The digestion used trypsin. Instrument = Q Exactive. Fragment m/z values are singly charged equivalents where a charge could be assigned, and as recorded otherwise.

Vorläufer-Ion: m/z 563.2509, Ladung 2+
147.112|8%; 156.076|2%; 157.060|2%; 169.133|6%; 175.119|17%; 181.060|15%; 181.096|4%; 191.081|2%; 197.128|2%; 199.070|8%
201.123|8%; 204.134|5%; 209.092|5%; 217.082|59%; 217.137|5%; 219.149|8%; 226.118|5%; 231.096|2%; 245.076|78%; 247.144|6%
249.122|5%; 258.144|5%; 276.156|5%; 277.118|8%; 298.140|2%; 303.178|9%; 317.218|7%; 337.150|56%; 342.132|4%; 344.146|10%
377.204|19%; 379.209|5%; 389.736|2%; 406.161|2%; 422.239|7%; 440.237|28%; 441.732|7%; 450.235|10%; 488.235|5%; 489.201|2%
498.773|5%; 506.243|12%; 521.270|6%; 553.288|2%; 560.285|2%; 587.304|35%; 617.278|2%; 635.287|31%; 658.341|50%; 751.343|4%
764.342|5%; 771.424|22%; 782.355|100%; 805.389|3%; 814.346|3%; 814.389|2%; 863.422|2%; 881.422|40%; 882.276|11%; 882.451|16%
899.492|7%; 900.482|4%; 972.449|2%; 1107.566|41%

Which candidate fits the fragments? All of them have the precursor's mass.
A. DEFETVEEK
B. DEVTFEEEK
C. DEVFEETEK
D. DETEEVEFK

The answer is C.

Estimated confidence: 0.99
What each peak is: y1 = 147.112 | a2 = 217.082 | VF-CO internal = 219.149 | ET internal = 231.096 | b2 = 245.076 | VF internal = 247.144 | FE-CO internal = 249.122 | y2-H2O = 258.144 | y2 = 276.156 | FE internal = 277.118 | b3 = 344.146 | y3 = 377.204 | FEE internal = 406.161 | y4-H2O = 488.235 | y4 = 506.243 | y5-H2O = 617.278 | y5 = 635.287 | y6-H2O = 764.342 | y6 = 782.355 | y7-H2O = 863.422 | y7 = 881.422